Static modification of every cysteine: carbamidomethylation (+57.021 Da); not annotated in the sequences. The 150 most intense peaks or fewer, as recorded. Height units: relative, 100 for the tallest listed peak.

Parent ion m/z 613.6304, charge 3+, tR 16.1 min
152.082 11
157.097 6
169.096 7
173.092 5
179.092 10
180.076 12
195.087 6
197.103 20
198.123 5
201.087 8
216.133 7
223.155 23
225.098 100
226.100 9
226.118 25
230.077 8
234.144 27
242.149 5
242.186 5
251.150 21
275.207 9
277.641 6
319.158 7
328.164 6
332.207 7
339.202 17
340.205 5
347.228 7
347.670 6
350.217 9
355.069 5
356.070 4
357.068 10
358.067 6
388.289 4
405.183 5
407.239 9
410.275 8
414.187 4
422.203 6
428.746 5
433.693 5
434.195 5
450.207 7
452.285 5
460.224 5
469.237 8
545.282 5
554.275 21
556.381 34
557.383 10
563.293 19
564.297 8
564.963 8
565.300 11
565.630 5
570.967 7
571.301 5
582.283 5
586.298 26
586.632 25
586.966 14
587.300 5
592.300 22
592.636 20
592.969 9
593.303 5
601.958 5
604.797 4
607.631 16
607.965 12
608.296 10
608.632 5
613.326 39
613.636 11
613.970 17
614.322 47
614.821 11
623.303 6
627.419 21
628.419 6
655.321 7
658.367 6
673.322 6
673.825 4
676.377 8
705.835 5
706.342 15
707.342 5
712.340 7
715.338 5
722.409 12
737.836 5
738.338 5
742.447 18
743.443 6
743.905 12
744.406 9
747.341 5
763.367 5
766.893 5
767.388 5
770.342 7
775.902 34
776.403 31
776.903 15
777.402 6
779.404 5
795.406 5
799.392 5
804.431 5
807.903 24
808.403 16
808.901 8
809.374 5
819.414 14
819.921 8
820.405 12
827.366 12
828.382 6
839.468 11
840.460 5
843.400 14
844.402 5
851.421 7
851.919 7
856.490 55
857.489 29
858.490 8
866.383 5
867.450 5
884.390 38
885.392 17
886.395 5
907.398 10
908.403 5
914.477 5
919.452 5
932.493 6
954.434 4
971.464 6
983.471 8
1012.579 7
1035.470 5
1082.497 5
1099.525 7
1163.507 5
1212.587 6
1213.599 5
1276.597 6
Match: HSPQILQQHM[+15.9949]EM[+15.9949]ISK
Est. probability: 90%
Next best: none
Calculated monoisotopic mass: 1837.8815 Da
Mass error: -6.6 ppm
Cleavages seen: 12 of 14
Peaks accounted for: 197.103: a2, 216.133: y2-H2O, 225.098: b2, 226.100: b2 isotope, 234.144: y2, 339.202: int(PQI), 340.205: int(PQI) isotope, 347.228: y3, 450.207: b4, 452.285: int(PQIL), 545.282: b5-H2O, 563.293: b5, 564.297: b5 isotope, 592.300: prec-CH4SO 3+, 592.636: prec-CH4SO 3+ isotope, 592.969: prec-CH4SO 3+ 2nd isotope, 593.303: prec-CH4SO 3+ 3rd isotope, 607.631: prec-H2O 3+, 607.965: prec-H2O 3+ isotope, 608.296: prec-H2O 3+ 2nd isotope, 608.632: prec-H2O 3+ 3rd isotope, 613.636: prec 3+, 613.970: prec 3+ isotope, 623.303: y5, 658.367: b6-H2O, 673.322: b11 2+, 673.825: b11 2+ isotope, 676.377: b6, 706.342: y6-CH4SO, 707.342: y6-CH4SO isotope, 737.836: b12-H2O 2+, 738.338: b12-H2O 2+ isotope, 770.342: y6, 775.902: y13-CH4SO 2+, 776.403: y13-CH4SO 2+ isotope, 776.903: y13-CH4SO 2+ 2nd isotope, 777.402: y13-CH4SO 2+ 3rd isotope, 799.392: y13-NH3 2+, 804.431: b7, 807.903: y13 2+, 808.403: y13 2+ isotope, 808.901: y13 2+ 2nd isotope, 819.414: y14-CH4SO 2+, 819.921: y14-CH4SO 2+ isotope, 843.400: y7-CH4SO, 844.402: y7-CH4SO isotope, 851.421: y14 2+, 851.919: y14 2+ isotope, 907.398: y7, 908.403: y7 isotope, 914.477: b8-H2O, 932.493: b8, 971.464: y8-CH4SO, 1035.470: y8, 1099.525: y9-CH4SO, 1163.507: y9, 1276.597: y10
Looks chimeric with: HIVGM[+15.9949]TGDGVNDAPALKK/3 at m/z 613.65, with 251.150: b2, 275.207: y2, 350.217: b3, 388.289: y3, 407.239: b4, 554.275: b5, 556.381: y5, 627.419: y6, 655.321: b6, 712.340: b7, 742.447: y7, 827.366: b8, 856.490: y8, 884.390: b9, 1012.579: y10

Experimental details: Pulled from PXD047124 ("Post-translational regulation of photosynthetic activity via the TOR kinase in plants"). The sample analysed here came from Nicotiana benthamiana. Sample details: material: leaf; treatment: biotin labelling; extract: streptavidin enrichment of biotinylated proteins. Digestion protease: trypsin. The instrument was Q Exactive, and the fragmentation method was HCD.